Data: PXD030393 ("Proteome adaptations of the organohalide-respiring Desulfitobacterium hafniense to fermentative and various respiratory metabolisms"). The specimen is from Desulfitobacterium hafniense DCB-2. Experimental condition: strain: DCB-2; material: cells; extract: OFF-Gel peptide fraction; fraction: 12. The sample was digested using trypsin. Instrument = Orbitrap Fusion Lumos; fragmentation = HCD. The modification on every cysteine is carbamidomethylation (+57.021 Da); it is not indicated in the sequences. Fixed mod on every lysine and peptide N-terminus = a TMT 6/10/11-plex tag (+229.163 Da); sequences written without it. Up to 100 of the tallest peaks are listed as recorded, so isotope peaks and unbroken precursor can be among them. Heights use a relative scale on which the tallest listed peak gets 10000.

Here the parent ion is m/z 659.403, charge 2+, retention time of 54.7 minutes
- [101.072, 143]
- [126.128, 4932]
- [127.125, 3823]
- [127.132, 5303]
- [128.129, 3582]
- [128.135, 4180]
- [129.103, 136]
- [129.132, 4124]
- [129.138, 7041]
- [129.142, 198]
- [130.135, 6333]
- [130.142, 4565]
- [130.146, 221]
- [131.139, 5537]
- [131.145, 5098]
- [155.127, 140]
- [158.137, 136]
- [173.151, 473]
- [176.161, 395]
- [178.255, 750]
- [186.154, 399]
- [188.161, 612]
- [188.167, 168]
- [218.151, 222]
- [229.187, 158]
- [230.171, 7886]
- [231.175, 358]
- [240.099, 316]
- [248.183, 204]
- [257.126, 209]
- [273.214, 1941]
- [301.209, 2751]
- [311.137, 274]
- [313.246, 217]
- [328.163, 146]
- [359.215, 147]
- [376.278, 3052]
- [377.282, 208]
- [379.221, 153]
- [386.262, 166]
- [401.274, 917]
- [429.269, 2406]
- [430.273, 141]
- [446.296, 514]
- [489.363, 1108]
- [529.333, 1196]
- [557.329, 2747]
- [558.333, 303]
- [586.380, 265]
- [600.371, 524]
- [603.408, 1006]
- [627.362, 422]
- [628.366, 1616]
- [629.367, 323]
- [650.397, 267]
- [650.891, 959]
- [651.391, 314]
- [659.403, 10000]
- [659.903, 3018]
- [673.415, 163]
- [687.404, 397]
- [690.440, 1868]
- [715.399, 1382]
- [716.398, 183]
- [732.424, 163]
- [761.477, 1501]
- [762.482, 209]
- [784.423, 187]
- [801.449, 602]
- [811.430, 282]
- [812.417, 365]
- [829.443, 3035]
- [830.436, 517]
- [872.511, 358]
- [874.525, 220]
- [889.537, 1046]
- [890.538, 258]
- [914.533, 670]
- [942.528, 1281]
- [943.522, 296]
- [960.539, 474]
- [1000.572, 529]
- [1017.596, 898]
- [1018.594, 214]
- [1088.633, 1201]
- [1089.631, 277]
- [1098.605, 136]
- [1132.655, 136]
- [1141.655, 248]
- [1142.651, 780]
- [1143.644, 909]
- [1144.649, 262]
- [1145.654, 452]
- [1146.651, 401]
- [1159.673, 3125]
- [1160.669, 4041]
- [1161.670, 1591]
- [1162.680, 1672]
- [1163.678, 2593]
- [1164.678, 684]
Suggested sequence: AQQASNIK
Conf.: very high, 99%
Other candidates: none
Mods: only the fixed ones; Formula: C51[13C]8H102N14[15N]2O17; Monoisotopic mass: 1316.7818 Da; Source protein: Iron-sulfur cluster carrier protein (Dhaf_3049, B8G011); Residues: 29-36; Order not shown by the fragments: none
Fragment ions:
| m/z | ion |
|---|---|
| 376.278 | y1 |
| 489.363 | y2 |
| 603.408 | y3 |
| 690.440 | y4 |
| 761.477 | y5 |
| 889.537 | y6 |
| 1017.596 | y7 |
| 301.209 | b1 |
| 429.269 | b2 |
| 557.329 | b3 |
| 628.366 | b4 |
| 715.399 | b5 |
| 829.443 | b6 |
| 942.528 | b7 |
| 586.380 | y3-NH3 |
| 673.415 | y4-NH3 |
| 872.511 | y6-NH3 |
| 1000.572 | y7-NH3 |
| 811.430 | b6-H2O |
| 812.417 | b6-NH3 |
| 273.214 | a1 |
| 401.274 | a2 |
| 529.333 | a3 |
| 600.371 | a4 |
| 687.404 | a5 |
| 801.449 | a6 |
| 914.533 | a7 |
| 650.397 | prec-H2O^2+ |
| 650.891 | prec-NH3^2+ |
| 659.403 | prec^2+ |
| 257.126 | internal QQ |
| 328.163 | internal QQA |
| 101.072 | imm Q |
| 230.171 | whole tag |
| 126.128 | reporter |
| 127.125 | reporter |
| 127.132 | reporter |
| 128.129 | reporter |
| 128.135 | reporter |
| 129.132 | reporter |
| 129.138 | reporter |
| 129.142 | reporter |
| 130.135 | reporter |
| 130.142 | reporter |
| 130.146 | reporter |
| 131.139 | reporter |
| 131.145 | reporter |
| 231.175 | whole tag 13C |
| 377.282 | y1 13C |
| 430.273 | b2 13C |
| 558.333 | b3 13C |
| 629.367 | b4 13C |
| 651.391 | prec-NH3^2+ 13C |
| 659.903 | prec^2+ 13C |
| 716.398 | b5 13C |
| 762.482 | y5 13C |
| 890.538 | y6 13C |
| 1018.594 | y7 13C |